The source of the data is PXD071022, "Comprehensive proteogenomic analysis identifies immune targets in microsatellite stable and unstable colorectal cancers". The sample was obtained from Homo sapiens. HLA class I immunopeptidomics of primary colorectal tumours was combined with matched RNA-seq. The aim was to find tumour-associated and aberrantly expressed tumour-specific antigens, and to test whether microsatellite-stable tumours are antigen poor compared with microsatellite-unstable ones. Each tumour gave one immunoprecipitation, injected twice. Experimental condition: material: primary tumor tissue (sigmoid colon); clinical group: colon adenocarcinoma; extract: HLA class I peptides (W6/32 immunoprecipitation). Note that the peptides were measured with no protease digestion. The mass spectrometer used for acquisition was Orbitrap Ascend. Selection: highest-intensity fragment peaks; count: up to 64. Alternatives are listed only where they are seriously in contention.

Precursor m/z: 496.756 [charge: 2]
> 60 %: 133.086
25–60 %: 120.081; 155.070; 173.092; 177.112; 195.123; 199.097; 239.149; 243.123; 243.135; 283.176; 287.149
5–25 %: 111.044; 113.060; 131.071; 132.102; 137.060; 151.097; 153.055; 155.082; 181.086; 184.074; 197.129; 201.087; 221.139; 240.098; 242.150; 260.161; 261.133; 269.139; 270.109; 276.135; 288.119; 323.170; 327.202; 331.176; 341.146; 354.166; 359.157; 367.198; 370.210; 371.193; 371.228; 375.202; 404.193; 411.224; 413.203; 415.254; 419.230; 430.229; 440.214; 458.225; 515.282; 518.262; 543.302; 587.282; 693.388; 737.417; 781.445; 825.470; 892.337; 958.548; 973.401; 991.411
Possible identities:
1. AESAVFQQL | confident
Mods: none
Calculated monoisotopic mass: 991.4975 Da
Intensity explained: 28%
Bond coverage: 6 of 8
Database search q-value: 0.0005
Protein's organism: Homo sapiens
Fragment assignments: 120.08 (F immonium), 173.09 (a2), 243.14 (y2-NH3), 242.15 (y2-H2O), 375.20 (VFQ internal), 201.09 (b2), 341.15 (b4-H2O), 458.23 (b5), 260.16 (y2), 270.11 (b3-H2O), 132.10 (y1), 288.12 (b3), 518.26 (y4-NH3), 370.21 (y3-H2O), 371.19 (y3-NH3), 404.19 (FQQ internal), 359.16 (b4), 587.28 (b6-H2O), 430.23 (a5), 440.21 (b5-H2O)